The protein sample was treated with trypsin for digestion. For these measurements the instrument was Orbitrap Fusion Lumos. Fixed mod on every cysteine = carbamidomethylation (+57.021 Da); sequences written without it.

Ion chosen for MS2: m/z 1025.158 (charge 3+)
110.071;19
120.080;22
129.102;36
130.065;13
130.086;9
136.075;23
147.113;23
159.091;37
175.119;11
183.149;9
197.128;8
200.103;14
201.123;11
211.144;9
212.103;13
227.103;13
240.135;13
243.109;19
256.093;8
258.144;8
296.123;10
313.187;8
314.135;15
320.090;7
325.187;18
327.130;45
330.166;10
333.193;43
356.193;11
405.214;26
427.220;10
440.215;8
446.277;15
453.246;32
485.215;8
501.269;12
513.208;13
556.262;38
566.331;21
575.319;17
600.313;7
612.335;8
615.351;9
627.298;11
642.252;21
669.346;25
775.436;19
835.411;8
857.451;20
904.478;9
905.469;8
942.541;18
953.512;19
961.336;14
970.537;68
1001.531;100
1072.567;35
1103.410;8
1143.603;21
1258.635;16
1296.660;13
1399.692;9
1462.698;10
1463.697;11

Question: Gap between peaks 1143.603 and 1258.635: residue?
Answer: The step is 115.032; aspartate (D) has residue mass 115.027 and matches it.

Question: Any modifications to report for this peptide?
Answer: Yes, this peptide has oxidation on M15.

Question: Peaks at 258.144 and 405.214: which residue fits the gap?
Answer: The residue mass of phenylalanine (F) is 147.068, which matches the gap of 147.070.

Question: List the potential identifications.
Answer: KEFPINQIPNDWEGM(+15.99)DAAPESLEIWK
Match confidence: very high, 99%
Other candidates: none

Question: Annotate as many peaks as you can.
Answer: 147.113 -> y1+, 333.193 -> y2+, 446.277 -> y3+, 575.319 -> y4+, 775.436 -> y6+, 904.478 -> y7+, 1001.531 -> y8+, 501.269 -> y8++, 1072.567 -> y9+, 1143.603 -> y10+, 1258.635 -> y11+, 1462.698 -> y13+, 258.144 -> b2+, 405.214 -> b3+, 615.351 -> b5+, 857.451 -> b7+, 970.537 -> b8+, 1296.660 -> b11+, 129.102 -> y1-H2O+, 130.086 -> y1-NH3+, 240.135 -> b2-H2O+, 356.193 -> b6-H2O++, 953.512 -> b8-NH3+, 942.541 -> a8+, 183.149 -> int PI-CO, 201.123 -> int SL, 211.144 -> int PI, 212.103 -> int PN, 227.103 -> int PE, 243.109 -> int NQ, 296.123 -> int PES-H2O, 314.135 -> int PES, 320.090 -> int GM(+15.99)D, 325.187 -> int PIN, 327.130 -> int PND, 330.166 -> int ESL, 427.220 -> int PESL, 440.215 -> int IPND, 453.246 -> int PINQ, 513.208 -> int PNDW, 556.262 -> int PESLE, 566.331 -> int PINQI, 642.252 -> int PNDWE, 669.346 -> int PESLEI, 120.080 -> imm F, 159.091 -> imm W, 1463.697 -> y13+ 13C

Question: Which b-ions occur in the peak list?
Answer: b2, b3, b5, b7, b8 and b11.

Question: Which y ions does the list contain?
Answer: y1, y2, y3, y4, y6, y7, y8, y9, y10, y11 and y13.

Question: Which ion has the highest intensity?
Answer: The peak at m/z 1001.531 comes from y8+, that is, the last 8 residues (PESLEIWK), charge 1+.

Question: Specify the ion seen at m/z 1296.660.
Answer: m/z 1296.660 is b11+: the first 11 residues (KEFPINQIPND), charge 1+.